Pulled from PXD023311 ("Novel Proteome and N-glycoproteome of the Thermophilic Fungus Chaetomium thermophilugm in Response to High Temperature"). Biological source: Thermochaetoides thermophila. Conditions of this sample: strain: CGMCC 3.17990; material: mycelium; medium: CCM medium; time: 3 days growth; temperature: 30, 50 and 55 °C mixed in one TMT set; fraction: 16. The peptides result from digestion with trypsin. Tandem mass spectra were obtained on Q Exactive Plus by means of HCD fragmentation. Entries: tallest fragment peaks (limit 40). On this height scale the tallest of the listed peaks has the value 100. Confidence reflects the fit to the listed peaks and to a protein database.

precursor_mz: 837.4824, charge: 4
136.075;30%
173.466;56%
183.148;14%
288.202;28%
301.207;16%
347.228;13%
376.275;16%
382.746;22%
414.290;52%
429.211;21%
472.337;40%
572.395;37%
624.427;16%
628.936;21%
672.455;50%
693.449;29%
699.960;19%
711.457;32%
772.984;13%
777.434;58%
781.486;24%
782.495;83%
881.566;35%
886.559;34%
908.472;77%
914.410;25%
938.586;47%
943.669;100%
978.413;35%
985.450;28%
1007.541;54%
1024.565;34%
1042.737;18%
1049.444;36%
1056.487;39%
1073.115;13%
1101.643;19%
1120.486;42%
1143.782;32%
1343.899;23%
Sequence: (tmt)-AIPLSAVGYTGDSNPLW(diox)SITVPLK(tmt)K(tmt)
Match probability: 90%
Runners-up: -
PTMs: a TMT 6/10/11-plex tag on the N-terminus, dioxidation on W17, a TMT 6/10/11-plex tag on K24 and a TMT 6/10/11-plex tag on K25; Formula: C146[13C]12H255N32[15N]3O43; Explained intensity: 57%; Protein's organism: Chaetomium thermophilum; Observed mass: 3345.900 Da
Assigned peaks:
y1	376.275
y4	943.669
y4^2+	472.337
y5	1042.737
y6	1143.782
y6^2+	572.395
y7^2+	628.936
y8	1343.899
y8^2+	672.455
y9^2+	781.486
y11^2+	886.559
y15^2+	1073.115
b1	301.207
b2	414.290
b4	624.427
b5	711.457
b6	782.495
b7	881.566
b8	938.586
b9	1101.643
b5-18	693.449
int. PLW(diox)	429.211
immonium Y	136.075